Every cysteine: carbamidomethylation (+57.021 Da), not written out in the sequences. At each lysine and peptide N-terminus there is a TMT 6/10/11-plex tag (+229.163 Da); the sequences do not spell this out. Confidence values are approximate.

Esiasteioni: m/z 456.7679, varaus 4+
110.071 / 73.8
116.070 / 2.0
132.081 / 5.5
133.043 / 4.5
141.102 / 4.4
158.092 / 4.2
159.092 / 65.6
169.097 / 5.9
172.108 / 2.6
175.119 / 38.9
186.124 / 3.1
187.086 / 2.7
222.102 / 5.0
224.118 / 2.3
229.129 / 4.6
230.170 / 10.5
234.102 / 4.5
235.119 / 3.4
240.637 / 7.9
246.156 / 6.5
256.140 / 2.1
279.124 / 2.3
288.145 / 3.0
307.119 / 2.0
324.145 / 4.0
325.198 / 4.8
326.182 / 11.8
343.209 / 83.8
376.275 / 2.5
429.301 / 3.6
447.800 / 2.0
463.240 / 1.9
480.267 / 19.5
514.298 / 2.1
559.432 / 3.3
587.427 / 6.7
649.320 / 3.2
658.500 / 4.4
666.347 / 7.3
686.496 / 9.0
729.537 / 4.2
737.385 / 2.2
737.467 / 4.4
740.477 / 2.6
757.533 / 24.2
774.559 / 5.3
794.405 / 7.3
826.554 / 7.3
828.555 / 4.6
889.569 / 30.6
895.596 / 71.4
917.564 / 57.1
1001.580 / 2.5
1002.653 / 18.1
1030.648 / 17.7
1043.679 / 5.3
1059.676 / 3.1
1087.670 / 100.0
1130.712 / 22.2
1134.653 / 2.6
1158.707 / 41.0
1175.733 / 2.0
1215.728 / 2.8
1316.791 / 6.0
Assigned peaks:
* 175.119 = y1 +R
* 246.156 = y2 +A
* 343.209 = y3 +P
* 172.108 = y3++
* 480.267 = y4 +H
* 240.637 = y4++
* 666.347 = y5 +W
* 737.385 = y6 +A
* 794.405 = y7 +G
* 587.427 = b1 +K
* 686.496 = b2 +V
* 757.533 = b3 +A
* 917.564 = b4 +C
* 1030.648 = b5 +I
* 1087.670 = b6 +G
* 1158.707 = b7 +A
* 158.092 = y1-NH3
* 229.129 = y2-NH3
* 325.198 = y3-H2O
* 326.182 = y3-NH3
* 463.240 = y4-NH3
* 649.320 = y5-NH3
* 559.432 = a1
* 658.500 = a2
* 729.537 = a3
* 889.569 = a4
* 1002.653 = a5
* 1059.676 = a6
* 1130.712 = a7
* 141.102 = PA-CO internal
* 169.097 = PA internal
* 235.119 = HP internal
* 324.145 = WH internal
* 110.071 = immonium H
* 133.043 = immonium C(cam)
* 159.092 = immonium W
* 230.170 = cleaved tag
Best match: KVACIGAWHPAR (near certain)
Modifications: only the fixed ones; Calculated mass: 1823.0394 Da; Precursor error: +1.7 ppm; Share of listed intensity explained: 82%; Backbone bonds with an ion: 11 of 11; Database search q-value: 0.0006

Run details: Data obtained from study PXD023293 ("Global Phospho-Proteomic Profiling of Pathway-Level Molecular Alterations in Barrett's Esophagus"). The sample under study is from Homo sapiens. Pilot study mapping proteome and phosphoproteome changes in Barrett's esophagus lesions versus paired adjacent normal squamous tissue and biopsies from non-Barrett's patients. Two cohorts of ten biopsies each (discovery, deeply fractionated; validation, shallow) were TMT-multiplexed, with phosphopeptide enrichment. Sample conditions: material: esophageal biopsy; multiplexed: Barrett's esophagus, paired adjacent normal and non-Barrett's control biopsies. For digestion, trypsin was used. What were the spectra measured on? Q Exactive HF-X. Processing: isotope clusters collapsed and converted to charge 1; other peaks left as measured.